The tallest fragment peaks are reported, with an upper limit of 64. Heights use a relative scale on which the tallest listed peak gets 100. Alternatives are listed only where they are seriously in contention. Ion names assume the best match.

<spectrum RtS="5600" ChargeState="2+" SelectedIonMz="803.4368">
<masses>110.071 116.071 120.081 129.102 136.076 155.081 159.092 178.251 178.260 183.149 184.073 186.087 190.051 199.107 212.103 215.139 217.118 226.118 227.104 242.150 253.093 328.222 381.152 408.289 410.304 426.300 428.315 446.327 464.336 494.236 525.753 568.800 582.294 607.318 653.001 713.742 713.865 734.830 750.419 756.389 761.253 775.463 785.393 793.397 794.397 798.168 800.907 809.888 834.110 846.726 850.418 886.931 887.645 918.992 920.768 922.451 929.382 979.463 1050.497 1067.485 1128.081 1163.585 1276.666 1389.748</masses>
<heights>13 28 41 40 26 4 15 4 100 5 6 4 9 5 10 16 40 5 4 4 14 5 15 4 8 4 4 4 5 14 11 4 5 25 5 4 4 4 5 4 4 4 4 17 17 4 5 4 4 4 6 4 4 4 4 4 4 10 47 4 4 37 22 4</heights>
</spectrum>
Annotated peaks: b9+ at 1050.497 | y2+ at 217.118 | b10+ at 1163.585 | y1+ at 116.071 | b5+ at 607.318 | b11+ at 1276.666 | b6+ isotope at 794.397 | b6+ at 793.397 | internal IT at 215.139 | b3+ at 381.152 | Imm-W at 159.092 | b2+ at 253.093 | b4+ at 494.236 | Imm-H at 110.071 | b9++ at 525.753 | b8+ at 979.463 | b7+ at 850.418 | b10++ at 582.294 | y2-H2O+ at 199.107 | internal LIT at 328.222 | internal QL at 242.150 | b12+ at 1389.748
Shortlist:
#1 DHQLLWGEALLITP (prob. 99%)
Modifications: none; Cleavages seen: 12 of 13; Protein match: Lysosomal alpha-glucosidase (GAA, P10253); Position in protein: 741-754; Precursor neutral mass: 1604.859 Da; Stretches of unproven order: D1-H2

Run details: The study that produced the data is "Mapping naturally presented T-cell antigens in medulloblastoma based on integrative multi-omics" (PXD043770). In terms of species, the sample is from Homo sapiens. Recorded for this sample: material: brain tumor tissue; clinical group: medulloblastoma; extract: HLA class II immunoprecipitation (Tü39 and L243). No protease was added before measurement. Instrument = Orbitrap Fusion Lumos; fragmentation = HCD.